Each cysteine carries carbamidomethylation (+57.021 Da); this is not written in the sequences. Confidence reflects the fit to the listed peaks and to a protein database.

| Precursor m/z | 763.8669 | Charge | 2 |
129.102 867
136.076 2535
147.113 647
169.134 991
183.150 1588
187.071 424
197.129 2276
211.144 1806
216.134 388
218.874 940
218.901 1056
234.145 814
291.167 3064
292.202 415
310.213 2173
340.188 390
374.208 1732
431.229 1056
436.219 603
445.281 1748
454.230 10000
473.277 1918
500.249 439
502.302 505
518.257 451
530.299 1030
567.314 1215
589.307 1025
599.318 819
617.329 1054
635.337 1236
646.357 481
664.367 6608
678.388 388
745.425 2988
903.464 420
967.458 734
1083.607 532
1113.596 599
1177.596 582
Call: GEYPLECVLTM(+15.99)AK
ID confidence: 90%
Chemical formula: C66H107N15O22S2
Theoretical neutral mass: 1525.7157 Da
Error: +2.4 ppm
Residues whose order the peaks leave open: G1-E2, P4-L5, E6-C7, V8-A12
Assigned peaks: 129.10 is y1-18, 136.08 is immonium Y, 147.11 is y1, 187.07 is b2, 589.31 is y10(2+), 678.39 is y6, 903.46 is y8-64, 967.46 is y8, 1113.60 is y10-64, 1177.60 is y10

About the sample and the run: Sample origin: Drosophila melanogaster. Recorded for this sample: material: flight muscle. The protein sample was treated with trypsin for digestion. Fragmentation: HCD; instrument: Q Exactive HF.